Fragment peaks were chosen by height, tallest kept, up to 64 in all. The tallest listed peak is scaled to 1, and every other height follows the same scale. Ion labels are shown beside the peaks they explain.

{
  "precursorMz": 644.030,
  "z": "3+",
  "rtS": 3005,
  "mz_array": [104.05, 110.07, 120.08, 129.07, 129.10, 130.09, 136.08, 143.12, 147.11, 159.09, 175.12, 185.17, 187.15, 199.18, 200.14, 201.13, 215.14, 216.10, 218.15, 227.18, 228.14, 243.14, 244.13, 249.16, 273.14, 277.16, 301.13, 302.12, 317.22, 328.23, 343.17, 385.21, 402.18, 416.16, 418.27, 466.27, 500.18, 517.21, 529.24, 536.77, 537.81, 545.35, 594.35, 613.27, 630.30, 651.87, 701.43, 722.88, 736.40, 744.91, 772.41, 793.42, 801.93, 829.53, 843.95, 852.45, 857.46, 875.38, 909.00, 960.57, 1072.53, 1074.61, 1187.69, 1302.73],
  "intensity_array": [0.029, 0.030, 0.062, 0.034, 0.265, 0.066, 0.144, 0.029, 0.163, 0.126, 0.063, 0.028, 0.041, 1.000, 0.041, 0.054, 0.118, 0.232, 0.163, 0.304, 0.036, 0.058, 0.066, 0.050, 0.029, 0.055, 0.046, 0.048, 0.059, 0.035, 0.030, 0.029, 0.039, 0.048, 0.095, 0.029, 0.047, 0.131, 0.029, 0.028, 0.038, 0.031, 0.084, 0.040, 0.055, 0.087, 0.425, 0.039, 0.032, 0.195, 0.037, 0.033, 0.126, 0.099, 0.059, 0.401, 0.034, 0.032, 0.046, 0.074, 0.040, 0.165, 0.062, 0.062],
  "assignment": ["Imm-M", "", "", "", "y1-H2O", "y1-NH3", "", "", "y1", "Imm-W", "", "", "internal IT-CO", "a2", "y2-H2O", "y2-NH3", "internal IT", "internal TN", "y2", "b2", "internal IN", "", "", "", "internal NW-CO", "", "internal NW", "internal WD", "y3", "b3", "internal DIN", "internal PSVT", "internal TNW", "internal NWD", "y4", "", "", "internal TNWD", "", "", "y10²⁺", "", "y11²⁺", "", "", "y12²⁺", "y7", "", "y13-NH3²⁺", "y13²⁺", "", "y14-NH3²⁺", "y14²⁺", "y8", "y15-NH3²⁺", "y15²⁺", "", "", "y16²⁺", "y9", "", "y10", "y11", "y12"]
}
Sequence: IITNWDINMKPSVTVAK
Confidence: 0.99
Alternatives: none in contention
PTMs: none | Chemical formula: C87H144N22O25S | Theoretical neutral mass: 1929.0394 Da | Explained intensity: 83% | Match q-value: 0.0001 | Precursor neutral mass: 1929.068 Da | Order not fixed by the main ion series: P11-V13

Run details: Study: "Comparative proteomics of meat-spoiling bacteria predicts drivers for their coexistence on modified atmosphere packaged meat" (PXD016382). Sample conditions: material: bacterial cells; medium: meat simulation medium; time: exponential growth phase. The digest was prepared with trypsin. Instrument: Q Exactive HF-X, HCD.